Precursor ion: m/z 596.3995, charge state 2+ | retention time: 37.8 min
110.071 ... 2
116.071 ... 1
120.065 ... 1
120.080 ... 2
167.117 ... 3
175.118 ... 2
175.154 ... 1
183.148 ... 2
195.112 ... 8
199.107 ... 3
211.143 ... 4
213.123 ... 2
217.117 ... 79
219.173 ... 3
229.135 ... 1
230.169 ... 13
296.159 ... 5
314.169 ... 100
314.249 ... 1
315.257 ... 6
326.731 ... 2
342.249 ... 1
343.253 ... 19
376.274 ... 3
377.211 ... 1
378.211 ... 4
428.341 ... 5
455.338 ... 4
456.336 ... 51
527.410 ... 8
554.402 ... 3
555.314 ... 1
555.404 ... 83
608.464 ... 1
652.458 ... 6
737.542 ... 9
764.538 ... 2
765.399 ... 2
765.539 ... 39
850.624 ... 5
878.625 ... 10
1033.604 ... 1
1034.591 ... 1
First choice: (tmt)-LLVPLLPPT 99%
Precursor mass error: +0.3 ppm; Matched intensity: 92%; Backbone bonds with an ion: 8 of 8; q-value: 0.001; Protein match: BOS complex subunit TMEM147 (TMEM147, A0A8V0X6N4); Position in protein: 198-206; Species: Gallus gallus; Measured neutral mass: 1190.784 Da
Annotated peaks: 120.065 y1; 167.117 internal PP-CO; 183.148 internal PL-CO; 195.112 internal PP; 199.107 y2-H2O; 211.143 internal PL; 217.117 y2; 230.169 intact tag; 296.159 y3-H2O; 314.169 y3; 315.257 a1; 343.253 b1; 428.341 a2; 456.336 b2; 527.410 a3; 555.404 b3; 652.458 b4; 737.542 a5; 765.539 b5; 850.624 a6; 878.625 b6

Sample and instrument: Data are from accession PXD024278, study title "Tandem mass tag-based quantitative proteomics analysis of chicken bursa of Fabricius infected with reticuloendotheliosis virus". The sample material stems from Gallus gallus. Sample conditions: strain: specific-pathogen-free chicken; material: bursa of Fabricius; fraction: 8. Digestion enzyme: trypsin. The mass spectrometer used was Q Exactive Plus, with HCD as the fragmentation method.